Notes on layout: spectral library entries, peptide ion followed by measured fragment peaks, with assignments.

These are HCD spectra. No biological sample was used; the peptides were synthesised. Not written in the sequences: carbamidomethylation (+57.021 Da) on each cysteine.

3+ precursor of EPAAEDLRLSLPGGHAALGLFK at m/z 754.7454
<pre>
120.081 ... 4 "immonium F"
129.102 ... 4 "y1-H2O"
147.113 ... 4 "y1"
199.108 ... 2 "a2"
252.134 ... 3
294.181 ... 3 "y2"
351.165 ... 3 "b4-H2O"
428.756 ... 4 "y8++"
480.211 ... 2 "b5-H2O"
523.768 ... 4
532.771 ... 2 "b10-H2O++"
534.303 ... 40 "y11++"
590.844 ... 2 "y12++"
648.410 ... 4 "y6"
711.735 ... 7 "y21+++"
719.448 ... 5 "y7"
742.738 ... 5
745.882 ... 2
748.743 ... 100 "p-H2O+++"
749.388 ... 3
763.391 ... 5 "b15-H2O++"
798.915 ... 3 "b16-H2O++"
825.493 ... 7 "y16++"
834.431 ... 4 "b17-H2O++"
864.420 ... 3 "b8-H2O"
883.006 ... 4 "y17++"
919.481 ... 6 "b19-H2O++"
921.491 ... 2
947.528 ... 6 "y18++"
970.551 ... 4 "y10"
976.025 ... 4 "b20-H2O++"
983.051 ... 6 "y19++"
1018.569 ... 9 "y20++"
1046.523 ... 4
1049.563 ... 3 "b21-H2O++"
1064.536 ... 6 "b10-H2O"
1067.600 ... 18 "y11"
1149.620 ... 4
1177.618 ... 16 "b11-H2O"
1195.622 ... 4 "b11"
</pre>
Match confidence: very high, 99%

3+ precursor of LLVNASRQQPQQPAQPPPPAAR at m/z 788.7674
<pre>
199.180 ... 19 "a2"
226.118 ... 11 "int. QP"
227.175 ... 21 "b2"
243.145 ... 5
276.155 ... 7
297.155 ... 17 "int. QPA"
302.134 ... 6
304.679 ... 11 "y6++"
353.206 ... 14 "y7++"
354.176 ... 15 "int. QQP"
375.223 ... 10
397.208 ... 20
415.217 ... 15
511.298 ... 12 "y5"
514.286 ... 11
556.302 ... 5
575.343 ... 7
608.351 ... 23 "y6"
688.381 ... 7 "y7-NH3"
705.403 ... 100 "y7"
784.409 ... 5
816.440 ... 5 "y8-NH3"
833.462 ... 10 "y8"
882.506 ... 5
904.496 ... 6 "y9"
927.491 ... 5
963.009 ... 5 "y18++"
982.578 ... 13 "a9"
1001.551 ... 49 "y10"
1010.572 ... 39 "b9"
1020.031 ... 11 "y19++"
1038.511 ... 5
1069.559 ... 10 "y20++"
1070.582 ... 4
1129.612 ... 5 "y11"
1137.581 ... 5
1235.686 ... 10 "b11"
1335.741 ... 12 "a12"
1336.768 ... 4
1363.741 ... 16 "b12"
</pre>
Match confidence: very high, 99%

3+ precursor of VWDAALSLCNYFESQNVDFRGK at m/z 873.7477
<pre>
120.081 ... 23 "immonium F"
127.087 ... 72
129.102 ... 15 "y1-H2O"
130.065 ... 13
132.081 ... 15
133.043 ... 18 "immonium C(cam)"
136.076 ... 18 "immonium Y"
159.091 ... 44 "immonium W"
173.128 ... 13 "int. LS-CO"
187.070 ... 24 "int. DA"
187.086 ... 26
201.122 ... 13 "int. LS"
254.149 ... 11 "int. ALS-H2O"
258.109 ... 47 "int. DAA"
258.159 ... 45 "a2"
272.159 ... 10 "int. ALS"
275.081 ... 26 "int. CN"
285.087 ... 18
286.155 ... 29 "b2"
302.113 ... 33 "int. WD"
327.130 ... 11
343.199 ... 10 "int. AALS"
371.190 ... 13 "int. DAAL"
373.149 ... 24 "int. WDA"
379.208 ... 16
401.180 ... 30 "b3"
438.143 ... 19 "int. CNY"
440.217 ... 12
490.279 ... 10 "y4-NH3"
507.303 ... 100 "y4"
622.330 ... 31 "y5"
721.395 ... 10 "y6"
835.438 ... 18 "y7"
1050.532 ... 43 "y9"
1179.574 ... 27 "y10"
1326.641 ... 38 "y11"
1489.712 ... 16 "y12"
1603.728 ... 10
1604.751 ... 11
1763.770 ... 11 "y14"
</pre>
Match confidence: very high, 99%